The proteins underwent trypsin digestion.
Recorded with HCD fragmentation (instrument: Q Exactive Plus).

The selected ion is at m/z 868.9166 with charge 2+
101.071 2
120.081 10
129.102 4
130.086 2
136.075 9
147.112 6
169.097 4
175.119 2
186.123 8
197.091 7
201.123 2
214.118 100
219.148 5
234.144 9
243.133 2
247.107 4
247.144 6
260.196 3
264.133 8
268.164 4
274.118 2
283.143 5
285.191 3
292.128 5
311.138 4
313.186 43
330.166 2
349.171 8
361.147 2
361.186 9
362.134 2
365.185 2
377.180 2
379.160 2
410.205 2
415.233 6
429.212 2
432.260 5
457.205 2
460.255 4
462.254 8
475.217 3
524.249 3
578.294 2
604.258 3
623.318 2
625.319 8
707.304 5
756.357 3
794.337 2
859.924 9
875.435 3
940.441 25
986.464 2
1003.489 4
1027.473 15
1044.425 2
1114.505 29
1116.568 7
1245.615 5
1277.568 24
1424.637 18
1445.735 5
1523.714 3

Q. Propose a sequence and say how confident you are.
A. VNVFYSSPSMYLDSK (very strong)

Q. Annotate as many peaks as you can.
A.
m/z 120.081: imm. F
m/z 129.102: y1-H2O
m/z 130.086: y1-NH3
m/z 136.075: imm. Y
m/z 147.112: y1
m/z 186.123: a2
m/z 197.091: b2-NH3
m/z 214.118: b2
m/z 219.148: internal VF-CO
m/z 234.144: y2
m/z 247.144: internal VF
m/z 283.143: internal FY-CO
m/z 285.191: a3
m/z 311.138: internal FY
m/z 313.186: b3
m/z 349.171: y3
m/z 361.186: internal NVF
m/z 410.205: internal VFY
m/z 432.260: a4
m/z 460.255: b4
m/z 462.254: y4
m/z 524.249: internal NVFY
m/z 623.318: b5
m/z 625.319: y5
m/z 707.304: internal PSMYLD
m/z 756.357: y6
m/z 940.441: y8
m/z 1027.473: y9
m/z 1114.505: y10
m/z 1277.568: y11
m/z 1424.637: y12
m/z 1523.714: y13

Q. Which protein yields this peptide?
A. Alpha-mannosidase (Mp_4g13950, A0AAF6B9P5), residues 339 to 353; it is shared, with other genes numbering 1.

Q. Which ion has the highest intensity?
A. It is b2 at m/z 214.118: the first 2 residues (VN), charge 1+.

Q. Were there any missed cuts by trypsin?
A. Zero missed sites.